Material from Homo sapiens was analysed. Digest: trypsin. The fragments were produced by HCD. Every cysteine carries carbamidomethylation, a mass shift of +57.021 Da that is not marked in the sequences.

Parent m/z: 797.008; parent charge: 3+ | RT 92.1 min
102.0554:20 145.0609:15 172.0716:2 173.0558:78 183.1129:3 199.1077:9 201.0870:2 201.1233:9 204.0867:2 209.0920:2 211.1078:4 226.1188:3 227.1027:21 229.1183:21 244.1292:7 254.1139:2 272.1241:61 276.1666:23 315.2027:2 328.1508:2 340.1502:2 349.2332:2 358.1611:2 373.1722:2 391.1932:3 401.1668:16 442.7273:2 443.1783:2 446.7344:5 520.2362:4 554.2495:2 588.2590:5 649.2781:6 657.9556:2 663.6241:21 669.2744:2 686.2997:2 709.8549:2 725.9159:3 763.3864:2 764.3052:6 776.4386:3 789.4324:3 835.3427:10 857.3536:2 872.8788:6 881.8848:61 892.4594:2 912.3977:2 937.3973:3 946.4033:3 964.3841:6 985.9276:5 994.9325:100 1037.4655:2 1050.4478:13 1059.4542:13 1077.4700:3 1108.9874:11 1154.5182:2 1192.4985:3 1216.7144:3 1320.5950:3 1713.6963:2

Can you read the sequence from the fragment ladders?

For the precursor at m/z 797.008 in charge state 3+, the neutral mass is 2388.002 Da.

The y ladder begins at 19.018 (water plus a proton) and is read from the C-terminus:
y2 276.1666: +257.1488 = maybe E + K, or R + T; order not shown
y3 391.1932: +115.0266 = D
y4 520.2362: +129.0430 = E
y5 649.2781: +129.0419 = E
y6 764.3052: +115.0271 = D
y7 835.3427: +71.0375 = A
y8 964.3841: +129.0414 = E
y9 1077.4700: +113.0859 = L/I
y10 1192.4985: +115.0285 = D
y11 1320.5950: +128.0965 = K
Beyond the last y ion, up to the whole peptide (MH+): 1068.41 = a gap, left open

For the b series, read from the N-terminus and start from a proton (1.007):
b 173.0558: +172.0485 = maybe D + G; order not shown
b 272.1241: +99.0683 = V
b 401.1668: +129.0427 = E

Given the precursor mass, the b ion at 401.1668 and the y ion at 1320.5950 break bonds that are 668.25 apart: a gap, left open

Sequence with mass gaps: [172.0485 Da]VE[668.25 Da]KDLEADEED[257.1488 Da]. L stands for leucine or isoleucine, which have the same mass.

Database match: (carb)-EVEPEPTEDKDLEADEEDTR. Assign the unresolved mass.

172.0485 Da is (carb)-E, whose residues add up to 172.048.
668.25 Da is PEPTED, whose residues add up to 668.265.
257.1488 Da is TR, whose residues add up to 257.149.
The peptide's calculated mass is 2388.009 Da.

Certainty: confident
Ion assignments: 994.9325 [y17(2+)]; 173.0558 [b1]; 881.8848 [y15(2+)]; 272.1241 [b2]; 276.1666 [y2]; 663.6241 [y17(3+)]; 229.1183 [internal VE]; 227.1027 [internal EP]; 102.0554 [imm(E)]; 401.1668 [b3]; 145.0609 [a1]; 1050.4478 [y18-H2O(2+)]; 1059.4542 [y18(2+)]; 1108.9874 [y19(2+)]; 835.3427 [y7]; 199.1077 [internal PT]; 201.1233 [internal VE-CO]; 244.1292 [a2]; 964.3841 [y8]; 764.3052 [y6]; 872.8788 [y15-H2O(2+)]; 649.2781 [y5]; 985.9276 [y17-H2O(2+)]; 211.1078 [internal VE-H2O]; 520.2362 [y4]; 937.3973 [y16-H2O(2+)]; 1192.4985 [y10]; 1320.5950 [y11]; 946.4033 [y16(2+)]; 1077.4700 [y9]; 391.1932 [y3]; 669.2744 [internal PEPTED]; 443.1783 [internal PTED]; 358.1611 [internal DLE]; 254.1139 [b2-H2O]; 209.0920 [internal EP-H2O]; 373.1722 [a3]; 340.1502 [internal DLE-H2O]; 328.1508 [internal EPT]; 686.2997 [internal PTEDKD]; 201.0870 [internal EA]; 554.2495 [internal PEPTE]